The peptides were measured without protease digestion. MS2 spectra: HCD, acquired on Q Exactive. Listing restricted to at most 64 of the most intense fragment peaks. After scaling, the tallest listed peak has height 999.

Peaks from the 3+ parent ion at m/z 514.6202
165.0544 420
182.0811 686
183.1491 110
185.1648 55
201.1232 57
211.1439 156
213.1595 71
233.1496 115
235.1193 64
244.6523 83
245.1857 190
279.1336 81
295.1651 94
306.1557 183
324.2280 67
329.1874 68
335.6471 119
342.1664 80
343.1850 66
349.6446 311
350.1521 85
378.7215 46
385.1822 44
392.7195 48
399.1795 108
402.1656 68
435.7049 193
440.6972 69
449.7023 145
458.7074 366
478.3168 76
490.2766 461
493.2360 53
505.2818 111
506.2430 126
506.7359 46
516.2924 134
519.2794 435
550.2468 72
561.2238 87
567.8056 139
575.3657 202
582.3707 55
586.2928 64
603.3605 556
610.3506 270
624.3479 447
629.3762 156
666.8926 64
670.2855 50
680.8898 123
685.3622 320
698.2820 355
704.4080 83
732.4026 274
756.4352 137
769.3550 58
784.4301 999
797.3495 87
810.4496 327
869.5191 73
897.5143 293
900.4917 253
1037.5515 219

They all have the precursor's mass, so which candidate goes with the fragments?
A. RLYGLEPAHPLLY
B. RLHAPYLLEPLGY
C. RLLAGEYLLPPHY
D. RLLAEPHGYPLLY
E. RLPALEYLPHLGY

Candidate A, RLYGLEPAHPLLY.

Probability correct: 99%
Identified fragments:
182.0811  y_1
295.1651  y_2
306.1557  int PAH
324.2280  int PLL
490.2766  b_4
516.2924  int PAHPL
519.2794  b_9^2
567.8056  b_10^2
575.3657  a_5
603.3605  b_5
624.3479  b_11^2
629.3762  int PAHPLL
680.8898  b_12^2
704.4080  a_6
732.4026  b_6
810.4496  y_7
900.4917  b_8
1037.5515  b_9